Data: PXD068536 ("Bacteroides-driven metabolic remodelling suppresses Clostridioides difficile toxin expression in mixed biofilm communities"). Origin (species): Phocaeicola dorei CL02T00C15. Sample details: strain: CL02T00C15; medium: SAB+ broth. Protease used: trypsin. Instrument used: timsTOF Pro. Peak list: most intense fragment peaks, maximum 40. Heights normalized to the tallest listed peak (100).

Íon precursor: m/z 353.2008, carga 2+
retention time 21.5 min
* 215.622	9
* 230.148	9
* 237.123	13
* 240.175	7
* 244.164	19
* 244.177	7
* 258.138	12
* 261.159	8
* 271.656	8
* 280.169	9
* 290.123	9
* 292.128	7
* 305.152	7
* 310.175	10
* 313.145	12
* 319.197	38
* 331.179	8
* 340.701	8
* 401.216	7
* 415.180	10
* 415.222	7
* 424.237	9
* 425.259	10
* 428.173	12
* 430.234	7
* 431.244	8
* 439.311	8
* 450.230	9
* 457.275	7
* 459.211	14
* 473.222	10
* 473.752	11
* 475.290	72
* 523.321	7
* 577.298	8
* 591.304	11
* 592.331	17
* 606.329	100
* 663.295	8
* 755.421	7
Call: VMGVATK - fairly confident, 95%
PTMs: none | Molecular formula: C30H56N8O9S | Calculated monoisotopic mass: 704.3891 Da | Stretches of unproven order: G3-V4, A5-K7
Fragment matches: 230.148 -> y(2)-H2O; 319.197 -> y(3); 457.275 -> y(5)-H2O; 475.290 -> y(5); 606.329 -> y(6)